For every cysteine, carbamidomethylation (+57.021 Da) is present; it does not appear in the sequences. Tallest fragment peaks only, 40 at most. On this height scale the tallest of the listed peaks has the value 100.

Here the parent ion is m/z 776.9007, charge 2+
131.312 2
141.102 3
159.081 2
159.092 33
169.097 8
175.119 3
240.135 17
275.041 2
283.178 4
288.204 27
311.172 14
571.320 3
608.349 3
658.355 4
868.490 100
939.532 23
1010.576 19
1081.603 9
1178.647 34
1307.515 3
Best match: GMWPAAAPLSPADIR, 99%
Elemental formula: C70H109N19O19S
Mass error: +0.0 ppm
Explained intensity: 95%
Bonds covered: 9 of 14
Protein: Nicastrin (LOC113492661, A0A7E5VCS3)
Neutral mass: 1551.787 Da
Order not shown by the fragments: G1-W3, P8-L9, P11-D13
Annotation:
internal PA-CO 141.102
W immonium 159.092
internal PA 169.097
y1+ 175.119
internal PAA 240.135
y2+ 288.204
internal PAAA 311.172
y5+ 571.320
y6+ 658.355
y8+ 868.490
y9+ 939.532
y10+ 1010.576
y11+ 1081.603
y12+ 1178.647

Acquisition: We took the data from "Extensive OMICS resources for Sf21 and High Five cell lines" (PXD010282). Species in the dataset: Spodoptera frugiperda and Trichoplusia ni. Conditions of this sample: strain: High Five; material: cells; extract: tryptic peptides, high pH reversed-phase prefractionated; method: MaxQuant Andromeda peak list, HCD FTMS. Cleaved with trypsin. Where isotope peaks gave a fragment's charge, it was converted to its singly charged m/z.